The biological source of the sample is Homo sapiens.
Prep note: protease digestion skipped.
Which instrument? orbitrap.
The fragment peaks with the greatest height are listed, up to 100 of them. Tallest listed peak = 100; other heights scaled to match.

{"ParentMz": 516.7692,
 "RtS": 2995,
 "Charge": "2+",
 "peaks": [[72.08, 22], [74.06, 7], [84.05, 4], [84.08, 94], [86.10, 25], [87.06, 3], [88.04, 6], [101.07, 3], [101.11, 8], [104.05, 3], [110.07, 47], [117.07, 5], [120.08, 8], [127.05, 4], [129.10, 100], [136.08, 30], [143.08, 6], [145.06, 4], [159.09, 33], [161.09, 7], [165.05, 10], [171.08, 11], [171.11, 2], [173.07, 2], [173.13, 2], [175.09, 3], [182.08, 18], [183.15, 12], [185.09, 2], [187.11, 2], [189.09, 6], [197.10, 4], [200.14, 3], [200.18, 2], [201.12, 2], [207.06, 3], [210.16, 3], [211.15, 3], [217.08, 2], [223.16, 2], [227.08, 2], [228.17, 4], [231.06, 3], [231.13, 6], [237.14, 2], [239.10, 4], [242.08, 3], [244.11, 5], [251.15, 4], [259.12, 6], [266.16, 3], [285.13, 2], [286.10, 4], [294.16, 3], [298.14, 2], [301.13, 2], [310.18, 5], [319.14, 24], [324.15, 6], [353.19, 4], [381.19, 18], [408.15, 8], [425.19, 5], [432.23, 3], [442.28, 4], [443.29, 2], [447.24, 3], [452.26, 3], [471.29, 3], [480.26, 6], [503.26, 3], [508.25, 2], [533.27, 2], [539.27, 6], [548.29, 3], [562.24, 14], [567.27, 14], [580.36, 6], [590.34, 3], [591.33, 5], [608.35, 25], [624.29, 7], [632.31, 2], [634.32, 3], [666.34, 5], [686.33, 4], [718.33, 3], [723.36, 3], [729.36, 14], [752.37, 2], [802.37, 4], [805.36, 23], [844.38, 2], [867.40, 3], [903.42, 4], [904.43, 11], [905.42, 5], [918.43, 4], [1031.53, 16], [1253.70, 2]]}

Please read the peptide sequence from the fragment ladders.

With a charge of 2+, the precursor at m/z 516.7692 amounts to 1031.524 Da as a neutral molecule.

For the y series, read from the C-terminus and start from water plus a proton (19.018):
y1 182.08: +163.06 = Y
y2 239.10: +57.02 = G
y3 425.19: +186.09 = W
y4 562.24: +137.05 = H
y 718.33: +156.09 = a gap consistent with R, or G + V
y 805.36: +87.03 = S
y 904.43: +99.07 = V
Final y -> MH+: 128.10 = K

b ions in order from the N-terminus, measured from a proton (1.007):
b2 228.17: +227.16 = a gap consistent with K + V
b 471.29: +243.12 = a gap consistent with D + K, or G + W, or R + S
b 608.35: +137.06 = H
Last b ion to MH+ minus water: 406.17 = a gap that this step does not resolve

These singly charged ions give only part of the sequence: KVS<gap 156.09>HWGY.

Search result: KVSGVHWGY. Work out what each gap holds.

GV accounts for the 156.09 gap (calc. 156.090).
The whole peptide comes to 1031.519 Da, against 1031.524 measured.

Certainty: 99%
Fragment assignments:
72.08: imm(V)
84.08: imm(K-NH3)
101.11: a1
110.07: imm(H)
136.08: imm(Y)
159.09: imm(W)
182.08: y1
200.18: a2
210.16: b2-H2O
211.15: b2-NH3
228.17: b2
239.10: y2
294.16: int. GVH
381.19: int. SGVH
425.19: y3
471.29: b5
508.25: parent-NH3++
562.24: y4
580.36: a6
590.34: b6-H2O
591.33: b6-NH3
608.35: b6
718.33: y6
805.36: y7
904.43: y8